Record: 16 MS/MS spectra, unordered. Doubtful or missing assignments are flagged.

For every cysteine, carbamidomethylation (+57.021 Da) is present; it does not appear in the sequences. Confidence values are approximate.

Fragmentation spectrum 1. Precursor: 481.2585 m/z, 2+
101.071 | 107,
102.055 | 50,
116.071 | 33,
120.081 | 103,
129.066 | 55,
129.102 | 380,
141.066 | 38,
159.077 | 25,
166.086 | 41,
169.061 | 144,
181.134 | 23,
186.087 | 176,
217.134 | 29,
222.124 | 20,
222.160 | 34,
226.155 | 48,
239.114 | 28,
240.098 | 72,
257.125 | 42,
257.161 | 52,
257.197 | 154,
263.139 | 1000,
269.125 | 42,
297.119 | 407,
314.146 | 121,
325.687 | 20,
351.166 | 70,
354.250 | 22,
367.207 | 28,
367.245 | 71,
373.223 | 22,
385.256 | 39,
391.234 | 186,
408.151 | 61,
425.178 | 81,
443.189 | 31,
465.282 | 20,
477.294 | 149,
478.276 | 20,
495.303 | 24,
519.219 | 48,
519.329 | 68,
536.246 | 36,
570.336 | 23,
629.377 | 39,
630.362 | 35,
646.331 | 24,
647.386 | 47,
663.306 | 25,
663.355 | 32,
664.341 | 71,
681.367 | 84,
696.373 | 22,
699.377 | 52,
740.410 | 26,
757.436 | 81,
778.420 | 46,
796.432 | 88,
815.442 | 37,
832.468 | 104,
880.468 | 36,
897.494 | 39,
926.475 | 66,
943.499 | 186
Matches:
#1 EGQQKKPF [very high, 99%]
Identified fragments: immonium Q (101.071), a1 (102.055), immonium F (120.081), a2 (159.077), y1 (166.086), b2-H2O (169.061), int GQ (186.087), int KP (226.155), int QQ (257.125), int QK (257.161), int KK (257.197), y2 (263.139), b3-H2O (297.119), int GQQ (314.146), int KKP (354.250), y3-H2O (373.223), int QKK (385.256), y3 (391.234), b4-H2O (425.178), b4 (443.189), y4 (519.329), y5-NH3 (630.362), y5 (647.386), b6-H2O (681.367), b6 (699.377), b7-H2O (778.420), b7 (796.432), y7-NH3 (815.442), y7 (832.468)

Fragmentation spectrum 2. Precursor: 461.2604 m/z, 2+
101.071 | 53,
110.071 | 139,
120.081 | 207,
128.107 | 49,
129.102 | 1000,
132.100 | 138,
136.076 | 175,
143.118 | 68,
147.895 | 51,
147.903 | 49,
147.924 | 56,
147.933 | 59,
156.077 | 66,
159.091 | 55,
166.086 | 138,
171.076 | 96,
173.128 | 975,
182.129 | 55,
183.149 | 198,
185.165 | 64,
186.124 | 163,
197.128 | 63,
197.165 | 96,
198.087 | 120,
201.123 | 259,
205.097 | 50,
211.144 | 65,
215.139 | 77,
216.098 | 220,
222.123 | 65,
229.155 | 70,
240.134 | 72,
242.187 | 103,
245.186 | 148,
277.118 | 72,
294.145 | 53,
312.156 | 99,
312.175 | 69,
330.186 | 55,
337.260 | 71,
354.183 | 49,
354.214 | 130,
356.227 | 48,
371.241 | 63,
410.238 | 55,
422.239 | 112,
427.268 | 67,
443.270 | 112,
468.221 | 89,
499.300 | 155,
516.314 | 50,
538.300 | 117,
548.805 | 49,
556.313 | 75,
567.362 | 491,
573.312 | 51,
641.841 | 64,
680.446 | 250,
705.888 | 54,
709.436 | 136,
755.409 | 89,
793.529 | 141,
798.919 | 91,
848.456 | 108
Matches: no confident match

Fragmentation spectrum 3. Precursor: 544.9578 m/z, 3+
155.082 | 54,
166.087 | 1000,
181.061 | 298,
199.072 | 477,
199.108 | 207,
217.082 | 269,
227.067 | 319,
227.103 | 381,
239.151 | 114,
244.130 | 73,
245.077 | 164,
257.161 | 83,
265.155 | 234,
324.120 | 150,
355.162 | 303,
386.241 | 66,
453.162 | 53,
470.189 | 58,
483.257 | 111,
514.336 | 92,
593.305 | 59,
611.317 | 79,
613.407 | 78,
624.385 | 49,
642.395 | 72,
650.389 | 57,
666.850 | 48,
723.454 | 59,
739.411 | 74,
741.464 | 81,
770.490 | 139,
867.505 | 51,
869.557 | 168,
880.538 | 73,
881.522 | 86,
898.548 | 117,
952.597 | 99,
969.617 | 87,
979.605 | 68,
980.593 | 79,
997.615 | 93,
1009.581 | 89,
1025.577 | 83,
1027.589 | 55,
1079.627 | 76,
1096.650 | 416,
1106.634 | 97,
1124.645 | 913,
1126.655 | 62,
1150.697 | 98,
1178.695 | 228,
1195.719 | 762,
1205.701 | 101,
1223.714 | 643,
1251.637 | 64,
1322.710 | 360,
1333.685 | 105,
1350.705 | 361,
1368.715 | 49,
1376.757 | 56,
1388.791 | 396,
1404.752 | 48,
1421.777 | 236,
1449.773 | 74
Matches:
#1 EDPEQKQKKTGVVF [high, 90%]
Identified fragments: y1 (166.087), a2 (217.082), b2-H2O (227.067), b2 (245.077), y2 (265.155), b3-H2O (324.120), b6-H2O++ (355.162), int KTGV (386.241), b4-H2O (453.162), int DPEQ (470.189), int PEQK (483.257), int PEQKQ (611.317), y6 (650.389), int PEQKQK (739.411), b11-H2O (1251.637), b12-H2O (1350.705), b12 (1368.715), y12 (1388.791), b13-H2O (1449.773)

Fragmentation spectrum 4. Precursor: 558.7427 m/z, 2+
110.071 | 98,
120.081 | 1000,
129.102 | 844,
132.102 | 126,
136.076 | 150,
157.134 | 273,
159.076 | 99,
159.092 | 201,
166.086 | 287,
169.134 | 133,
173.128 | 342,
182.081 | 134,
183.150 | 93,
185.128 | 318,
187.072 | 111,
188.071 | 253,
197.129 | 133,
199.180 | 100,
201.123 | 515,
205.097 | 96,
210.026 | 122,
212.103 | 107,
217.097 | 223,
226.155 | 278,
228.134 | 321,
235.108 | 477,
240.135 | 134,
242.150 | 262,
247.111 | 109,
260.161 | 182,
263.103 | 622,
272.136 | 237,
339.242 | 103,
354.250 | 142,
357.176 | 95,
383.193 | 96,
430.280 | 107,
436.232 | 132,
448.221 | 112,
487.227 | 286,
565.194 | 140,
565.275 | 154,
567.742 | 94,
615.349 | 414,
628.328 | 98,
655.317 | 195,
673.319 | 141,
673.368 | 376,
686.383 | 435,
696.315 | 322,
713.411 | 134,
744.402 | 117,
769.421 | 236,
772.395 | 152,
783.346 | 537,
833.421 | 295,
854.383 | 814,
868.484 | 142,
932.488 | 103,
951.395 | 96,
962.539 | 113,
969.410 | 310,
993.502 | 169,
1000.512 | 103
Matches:
#1 FDASMERNF [very high, 99%]
Identified fragments: immonium F (120.081), y1 (166.086), a2 (235.108), b2 (263.103), y3 (436.232), y4 (565.275), y5 (696.315), y6 (783.346), y7 (854.383), b8 (951.395), y8 (969.410)

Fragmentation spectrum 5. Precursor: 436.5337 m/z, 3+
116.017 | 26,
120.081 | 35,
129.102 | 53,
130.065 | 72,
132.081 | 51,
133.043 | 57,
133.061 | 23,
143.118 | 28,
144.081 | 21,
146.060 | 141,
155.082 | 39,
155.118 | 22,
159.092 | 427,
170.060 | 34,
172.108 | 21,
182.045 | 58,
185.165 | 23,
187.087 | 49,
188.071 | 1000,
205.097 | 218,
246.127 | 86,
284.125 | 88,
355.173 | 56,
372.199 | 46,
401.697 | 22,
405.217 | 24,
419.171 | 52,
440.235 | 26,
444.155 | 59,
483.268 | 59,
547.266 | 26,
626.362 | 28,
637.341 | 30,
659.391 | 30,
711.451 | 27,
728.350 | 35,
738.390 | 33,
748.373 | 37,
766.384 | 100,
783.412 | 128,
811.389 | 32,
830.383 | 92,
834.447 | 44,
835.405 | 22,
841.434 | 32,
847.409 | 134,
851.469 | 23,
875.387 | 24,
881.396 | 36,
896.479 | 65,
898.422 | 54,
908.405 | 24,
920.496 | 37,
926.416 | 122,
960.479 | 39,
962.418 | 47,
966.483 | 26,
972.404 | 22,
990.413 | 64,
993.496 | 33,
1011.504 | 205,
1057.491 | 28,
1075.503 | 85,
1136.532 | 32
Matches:
#1 DM[Oxidation]RKPGECLW [high, 95%]
Identified fragments: immonium C(cam) (133.043), immonium W (159.092), y1-H2O (187.087), y1 (205.097), b3-CH4SO (355.173), b3 (419.171), b4-CH4SO (483.268), b4 (547.266), b6-CH4SO (637.341), b7-CH4SO (766.384), b7 (830.383), b8-CH4SO (926.416), a8 (962.418), b8-H2O (972.404), b8 (990.413)

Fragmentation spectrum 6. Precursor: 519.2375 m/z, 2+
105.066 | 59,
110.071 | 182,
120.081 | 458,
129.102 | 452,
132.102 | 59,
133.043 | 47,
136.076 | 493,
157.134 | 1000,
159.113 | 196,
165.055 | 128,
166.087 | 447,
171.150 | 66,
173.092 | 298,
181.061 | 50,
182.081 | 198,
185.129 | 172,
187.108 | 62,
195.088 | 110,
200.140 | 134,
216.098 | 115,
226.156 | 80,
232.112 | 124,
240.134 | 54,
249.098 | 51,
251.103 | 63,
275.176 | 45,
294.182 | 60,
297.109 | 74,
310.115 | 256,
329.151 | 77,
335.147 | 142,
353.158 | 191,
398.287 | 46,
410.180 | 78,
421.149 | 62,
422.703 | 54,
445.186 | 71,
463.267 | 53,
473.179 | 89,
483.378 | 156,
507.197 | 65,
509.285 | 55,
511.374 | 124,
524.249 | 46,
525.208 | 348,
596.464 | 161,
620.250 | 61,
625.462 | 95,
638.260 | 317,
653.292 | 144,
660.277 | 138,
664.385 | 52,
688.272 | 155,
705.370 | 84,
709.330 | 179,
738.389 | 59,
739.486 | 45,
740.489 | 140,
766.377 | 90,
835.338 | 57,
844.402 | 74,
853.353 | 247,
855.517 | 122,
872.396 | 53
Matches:
#1 AISQHGDYF [moderate, 75%]
Identified fragments: immonium H (110.071), immonium F (120.081), immonium Y (136.076), a2 (157.134), y1 (166.087), b2 (185.129), int HGD (310.115), y2 (329.151), int SQH-H2O (335.147), int SQH (353.158), int SQHG (410.180), int HGDY (473.179), y5-H2O (620.250), y5 (638.260), b7 (709.330), y7-H2O (835.338), a8 (844.402), y7 (853.353), b8 (872.396)

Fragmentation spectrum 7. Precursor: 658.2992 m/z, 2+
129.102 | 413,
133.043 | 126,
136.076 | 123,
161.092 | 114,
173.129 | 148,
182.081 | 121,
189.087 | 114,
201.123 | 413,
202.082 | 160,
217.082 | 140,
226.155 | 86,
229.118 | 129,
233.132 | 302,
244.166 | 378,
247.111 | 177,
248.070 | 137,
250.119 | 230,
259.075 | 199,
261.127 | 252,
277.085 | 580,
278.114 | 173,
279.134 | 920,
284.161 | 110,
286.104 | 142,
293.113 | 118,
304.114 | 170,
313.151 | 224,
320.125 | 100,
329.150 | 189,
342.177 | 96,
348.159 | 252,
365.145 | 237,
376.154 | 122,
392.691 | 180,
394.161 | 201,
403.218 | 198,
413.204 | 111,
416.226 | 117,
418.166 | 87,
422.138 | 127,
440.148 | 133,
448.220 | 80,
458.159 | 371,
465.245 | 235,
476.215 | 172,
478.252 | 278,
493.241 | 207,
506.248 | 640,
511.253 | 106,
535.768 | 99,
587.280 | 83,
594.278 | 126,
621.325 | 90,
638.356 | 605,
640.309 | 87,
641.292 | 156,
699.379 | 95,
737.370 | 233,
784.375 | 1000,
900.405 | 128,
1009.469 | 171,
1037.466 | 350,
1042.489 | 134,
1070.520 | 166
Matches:
#1 TSDIDPRDHPY [high, 95%]
Identified fragments: immonium Y (136.076), a2 (161.092), y1 (182.081), b2 (189.087), y2 (279.134), b3-H2O (286.104), b3 (304.114), y6++ (392.691), int PRDH (506.248), y6 (784.375), b8 (900.405), a9 (1009.469), b9 (1037.466)

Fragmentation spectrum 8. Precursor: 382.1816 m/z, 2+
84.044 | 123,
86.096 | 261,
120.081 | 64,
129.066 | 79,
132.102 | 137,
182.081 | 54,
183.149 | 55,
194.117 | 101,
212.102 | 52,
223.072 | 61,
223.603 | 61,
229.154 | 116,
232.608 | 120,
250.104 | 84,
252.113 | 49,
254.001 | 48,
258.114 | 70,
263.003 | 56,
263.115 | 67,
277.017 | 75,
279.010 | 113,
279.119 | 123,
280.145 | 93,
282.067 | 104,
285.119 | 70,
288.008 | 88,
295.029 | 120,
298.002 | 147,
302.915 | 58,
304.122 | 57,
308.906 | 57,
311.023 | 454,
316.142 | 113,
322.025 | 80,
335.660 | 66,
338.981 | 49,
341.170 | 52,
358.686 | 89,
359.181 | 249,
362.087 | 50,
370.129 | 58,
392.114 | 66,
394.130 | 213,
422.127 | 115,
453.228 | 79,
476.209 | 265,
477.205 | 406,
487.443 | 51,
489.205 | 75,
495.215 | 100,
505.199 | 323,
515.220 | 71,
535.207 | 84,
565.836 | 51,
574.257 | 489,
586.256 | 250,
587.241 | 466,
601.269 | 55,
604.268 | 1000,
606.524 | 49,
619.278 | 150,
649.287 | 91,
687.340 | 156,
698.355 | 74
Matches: no confident match

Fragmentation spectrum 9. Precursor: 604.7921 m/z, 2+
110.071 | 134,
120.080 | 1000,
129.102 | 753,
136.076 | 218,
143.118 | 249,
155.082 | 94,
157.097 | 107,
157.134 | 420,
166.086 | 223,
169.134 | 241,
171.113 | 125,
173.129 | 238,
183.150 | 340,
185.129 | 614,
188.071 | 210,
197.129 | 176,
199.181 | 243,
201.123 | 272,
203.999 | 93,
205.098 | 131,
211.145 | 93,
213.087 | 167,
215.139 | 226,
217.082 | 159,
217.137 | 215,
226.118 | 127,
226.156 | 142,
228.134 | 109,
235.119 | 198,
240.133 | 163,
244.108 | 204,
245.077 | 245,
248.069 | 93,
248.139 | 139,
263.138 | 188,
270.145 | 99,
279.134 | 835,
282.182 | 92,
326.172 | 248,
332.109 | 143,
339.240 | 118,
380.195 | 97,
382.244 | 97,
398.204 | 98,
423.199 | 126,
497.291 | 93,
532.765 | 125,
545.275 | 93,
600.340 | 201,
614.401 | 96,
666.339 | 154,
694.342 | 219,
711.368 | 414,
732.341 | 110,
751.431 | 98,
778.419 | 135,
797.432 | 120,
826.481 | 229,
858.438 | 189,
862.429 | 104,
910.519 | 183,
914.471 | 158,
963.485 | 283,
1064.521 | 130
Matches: none found

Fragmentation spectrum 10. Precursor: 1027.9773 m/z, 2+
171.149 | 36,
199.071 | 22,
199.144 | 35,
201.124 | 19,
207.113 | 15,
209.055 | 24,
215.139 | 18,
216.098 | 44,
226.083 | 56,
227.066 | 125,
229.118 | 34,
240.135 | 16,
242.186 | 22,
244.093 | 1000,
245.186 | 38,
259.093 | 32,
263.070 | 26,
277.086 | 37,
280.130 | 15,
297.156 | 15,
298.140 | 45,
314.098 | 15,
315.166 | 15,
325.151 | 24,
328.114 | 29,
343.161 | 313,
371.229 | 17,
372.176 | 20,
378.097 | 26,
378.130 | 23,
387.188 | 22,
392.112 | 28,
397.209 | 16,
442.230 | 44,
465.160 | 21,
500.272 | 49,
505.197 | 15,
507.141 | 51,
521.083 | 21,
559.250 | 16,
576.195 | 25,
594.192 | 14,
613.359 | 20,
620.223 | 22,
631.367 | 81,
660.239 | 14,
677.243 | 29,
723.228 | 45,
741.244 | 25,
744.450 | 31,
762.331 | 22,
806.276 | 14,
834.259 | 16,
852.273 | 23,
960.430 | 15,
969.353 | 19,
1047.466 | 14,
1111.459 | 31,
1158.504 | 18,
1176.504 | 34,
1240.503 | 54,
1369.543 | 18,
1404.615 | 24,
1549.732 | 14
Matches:
#1 DQVVESFDDM[Oxidation]ELKEELL [high, 90%]
Identified fragments: int VV-CO (171.149), int VV (199.144), int VE-CO (201.124), a2 (216.098), b2-H2O (226.083), b2-NH3 (227.066), int VE (229.118), int LK (242.186), b2 (244.093), y2 (245.186), int EE (259.093), int DM[Oxidation] (263.070), int M[Oxidation]E (277.086), a3 (315.166), b3-H2O (325.151), b3 (343.161), int ELK (371.229), int EEL (372.176), int DDM[Oxidation] (378.097), int FDD (378.130), int KEE (387.188), int DM[Oxidation]E (392.112), b4 (442.230), int SFDD (465.160), int ELKE (500.272), int DM[Oxidation]EL (505.197), int DDM[Oxidation]E (507.141), y5-H2O (613.359), y5 (631.367), y6 (744.450), y13-CH4SO (1549.732)

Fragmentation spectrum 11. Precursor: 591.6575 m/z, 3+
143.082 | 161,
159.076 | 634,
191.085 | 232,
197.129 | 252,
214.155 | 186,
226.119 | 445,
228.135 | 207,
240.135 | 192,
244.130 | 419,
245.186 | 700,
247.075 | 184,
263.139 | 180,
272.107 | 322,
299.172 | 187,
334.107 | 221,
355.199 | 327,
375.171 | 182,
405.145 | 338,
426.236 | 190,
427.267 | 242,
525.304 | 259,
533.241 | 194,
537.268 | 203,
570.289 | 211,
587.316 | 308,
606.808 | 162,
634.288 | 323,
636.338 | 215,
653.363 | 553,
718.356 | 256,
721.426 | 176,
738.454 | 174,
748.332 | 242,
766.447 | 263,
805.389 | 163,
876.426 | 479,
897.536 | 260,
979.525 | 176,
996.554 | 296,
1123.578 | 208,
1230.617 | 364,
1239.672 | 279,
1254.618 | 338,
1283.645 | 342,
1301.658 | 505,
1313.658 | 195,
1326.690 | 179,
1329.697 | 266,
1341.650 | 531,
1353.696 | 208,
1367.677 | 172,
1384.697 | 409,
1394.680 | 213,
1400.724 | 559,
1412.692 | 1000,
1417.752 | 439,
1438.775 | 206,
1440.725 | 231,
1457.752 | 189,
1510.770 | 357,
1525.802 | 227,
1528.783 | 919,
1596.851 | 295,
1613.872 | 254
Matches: not identified

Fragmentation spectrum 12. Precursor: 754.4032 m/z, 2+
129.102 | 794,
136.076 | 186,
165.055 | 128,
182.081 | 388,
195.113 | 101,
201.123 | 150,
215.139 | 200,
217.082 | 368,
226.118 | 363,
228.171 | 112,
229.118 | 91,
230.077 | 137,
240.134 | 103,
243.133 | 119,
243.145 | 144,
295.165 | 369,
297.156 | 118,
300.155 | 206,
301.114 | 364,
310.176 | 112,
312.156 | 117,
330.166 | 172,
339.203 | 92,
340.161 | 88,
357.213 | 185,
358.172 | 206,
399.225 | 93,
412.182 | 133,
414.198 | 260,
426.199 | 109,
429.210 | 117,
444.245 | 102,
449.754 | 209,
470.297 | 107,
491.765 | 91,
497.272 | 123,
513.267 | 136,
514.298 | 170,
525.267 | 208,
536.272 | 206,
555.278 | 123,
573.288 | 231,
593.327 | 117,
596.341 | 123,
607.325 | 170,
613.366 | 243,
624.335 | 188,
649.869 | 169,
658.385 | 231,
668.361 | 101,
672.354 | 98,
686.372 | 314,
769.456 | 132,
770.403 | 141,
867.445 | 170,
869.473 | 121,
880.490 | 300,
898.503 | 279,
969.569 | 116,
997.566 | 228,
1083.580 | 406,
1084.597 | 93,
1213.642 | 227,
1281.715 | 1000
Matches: not identified

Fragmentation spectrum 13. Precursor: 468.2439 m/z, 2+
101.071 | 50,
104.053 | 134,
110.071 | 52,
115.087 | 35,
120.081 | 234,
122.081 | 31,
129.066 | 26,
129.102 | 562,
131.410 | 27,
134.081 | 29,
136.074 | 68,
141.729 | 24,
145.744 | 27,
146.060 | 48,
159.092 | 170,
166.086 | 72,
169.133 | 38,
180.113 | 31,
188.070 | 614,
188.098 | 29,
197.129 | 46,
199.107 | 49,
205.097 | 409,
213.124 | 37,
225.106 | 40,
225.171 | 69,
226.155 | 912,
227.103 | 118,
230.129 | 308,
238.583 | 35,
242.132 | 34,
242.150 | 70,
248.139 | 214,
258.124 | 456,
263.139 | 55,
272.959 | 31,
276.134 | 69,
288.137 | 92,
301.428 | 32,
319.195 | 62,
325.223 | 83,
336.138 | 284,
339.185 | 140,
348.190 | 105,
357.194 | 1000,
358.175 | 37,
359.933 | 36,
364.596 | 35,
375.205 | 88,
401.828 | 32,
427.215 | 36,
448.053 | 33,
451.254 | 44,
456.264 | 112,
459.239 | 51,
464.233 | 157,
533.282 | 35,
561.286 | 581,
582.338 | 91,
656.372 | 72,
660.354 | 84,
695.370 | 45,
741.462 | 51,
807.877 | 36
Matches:
#1 QFVPKMW [high, 95%]
Identified fragments: a1 (101.071), immonium M (104.053), immonium F (120.081), immonium W (159.092), int VP-CO (169.133), int VP (197.129), y1 (205.097), int PK (226.155), a2 (248.139), b2-H2O (258.124), b2 (276.134), int VPK (325.223), y2 (336.138), b3-H2O (357.194), b3-NH3 (358.175), b3 (375.205), int VPKM (456.264), precursor-H2O++ (459.239), y3 (464.233), y4 (561.286), b5-H2O (582.338), y5 (660.354)

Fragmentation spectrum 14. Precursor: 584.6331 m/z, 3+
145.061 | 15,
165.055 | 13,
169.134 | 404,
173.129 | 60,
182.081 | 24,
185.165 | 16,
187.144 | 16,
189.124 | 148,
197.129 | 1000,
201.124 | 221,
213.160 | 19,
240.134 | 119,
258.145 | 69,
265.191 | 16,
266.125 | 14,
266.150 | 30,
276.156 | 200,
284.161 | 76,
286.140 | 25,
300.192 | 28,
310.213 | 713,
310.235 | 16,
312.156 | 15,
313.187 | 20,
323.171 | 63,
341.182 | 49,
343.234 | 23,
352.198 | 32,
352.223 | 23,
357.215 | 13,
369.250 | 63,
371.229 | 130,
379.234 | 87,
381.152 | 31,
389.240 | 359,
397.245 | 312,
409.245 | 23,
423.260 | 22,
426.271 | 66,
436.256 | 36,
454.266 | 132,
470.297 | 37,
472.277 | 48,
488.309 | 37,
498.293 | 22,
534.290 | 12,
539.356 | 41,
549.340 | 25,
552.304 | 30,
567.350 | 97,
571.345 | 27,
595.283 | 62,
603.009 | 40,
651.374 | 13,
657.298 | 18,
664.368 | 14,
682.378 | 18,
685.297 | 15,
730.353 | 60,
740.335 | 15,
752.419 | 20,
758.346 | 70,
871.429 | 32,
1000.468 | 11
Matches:
#1 TIHQDYLETVEKLY [very high, 99%]
Identified fragments: y1 (182.081), a2 (187.144), b2-H2O (197.129), b3 (352.198), int VEK (357.215), int EKL (371.229), int HQD (381.152), y3 (423.260), int VEKL (470.297), y4-H2O (534.290), y4 (552.304), b5 (595.283), y5 (651.374), a6 (730.353), b6-H2O (740.335), y6 (752.419), b6 (758.346), b7 (871.429), b8 (1000.468)

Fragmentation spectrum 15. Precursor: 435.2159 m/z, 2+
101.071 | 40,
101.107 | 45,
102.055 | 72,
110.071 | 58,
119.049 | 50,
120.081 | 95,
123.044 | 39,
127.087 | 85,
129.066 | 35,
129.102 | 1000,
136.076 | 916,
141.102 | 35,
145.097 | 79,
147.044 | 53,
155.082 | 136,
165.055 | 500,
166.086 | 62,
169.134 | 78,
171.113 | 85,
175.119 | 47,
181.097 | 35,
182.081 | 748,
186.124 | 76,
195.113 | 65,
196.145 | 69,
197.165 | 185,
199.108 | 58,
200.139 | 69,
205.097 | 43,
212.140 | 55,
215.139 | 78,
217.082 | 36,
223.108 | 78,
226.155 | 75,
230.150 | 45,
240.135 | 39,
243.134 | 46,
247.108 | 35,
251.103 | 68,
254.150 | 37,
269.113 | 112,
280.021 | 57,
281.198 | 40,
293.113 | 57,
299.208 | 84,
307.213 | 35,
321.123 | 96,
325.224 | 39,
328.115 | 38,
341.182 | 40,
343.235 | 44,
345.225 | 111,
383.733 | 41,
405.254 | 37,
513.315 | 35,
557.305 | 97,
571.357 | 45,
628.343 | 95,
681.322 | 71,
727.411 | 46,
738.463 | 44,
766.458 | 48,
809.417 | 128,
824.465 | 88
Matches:
#1 KTIEESY [low, 55%]
Identified fragments: a1 (101.107), immonium E (102.055), immonium Y (136.076), y1 (182.081), b2-H2O (212.140), b2 (230.150), y2-H2O (251.103), y2 (269.113), b3-H2O (325.224), b3 (343.235)

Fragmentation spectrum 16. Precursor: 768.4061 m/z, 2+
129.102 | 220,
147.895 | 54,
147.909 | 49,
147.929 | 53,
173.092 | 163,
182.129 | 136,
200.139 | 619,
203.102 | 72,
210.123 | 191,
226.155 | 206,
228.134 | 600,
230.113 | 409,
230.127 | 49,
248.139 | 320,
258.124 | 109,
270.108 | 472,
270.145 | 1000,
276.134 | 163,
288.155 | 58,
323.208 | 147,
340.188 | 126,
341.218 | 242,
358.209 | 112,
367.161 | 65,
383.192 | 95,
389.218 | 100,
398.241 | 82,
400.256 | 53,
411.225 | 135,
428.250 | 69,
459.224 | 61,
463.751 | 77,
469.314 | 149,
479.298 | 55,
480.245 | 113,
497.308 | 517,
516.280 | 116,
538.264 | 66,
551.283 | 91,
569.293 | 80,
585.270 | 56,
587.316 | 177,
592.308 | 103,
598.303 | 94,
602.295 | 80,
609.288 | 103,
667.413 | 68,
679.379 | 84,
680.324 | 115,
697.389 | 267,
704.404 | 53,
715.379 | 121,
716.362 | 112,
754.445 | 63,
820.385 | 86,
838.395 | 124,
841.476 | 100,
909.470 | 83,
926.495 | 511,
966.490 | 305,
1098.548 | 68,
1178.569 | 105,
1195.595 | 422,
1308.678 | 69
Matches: none found

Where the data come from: Origin (species): Caenorhabditis elegans. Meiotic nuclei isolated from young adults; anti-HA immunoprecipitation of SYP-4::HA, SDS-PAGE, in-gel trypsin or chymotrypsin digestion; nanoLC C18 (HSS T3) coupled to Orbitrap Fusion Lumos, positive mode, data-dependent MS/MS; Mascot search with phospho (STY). The protease here was chymotrypsin.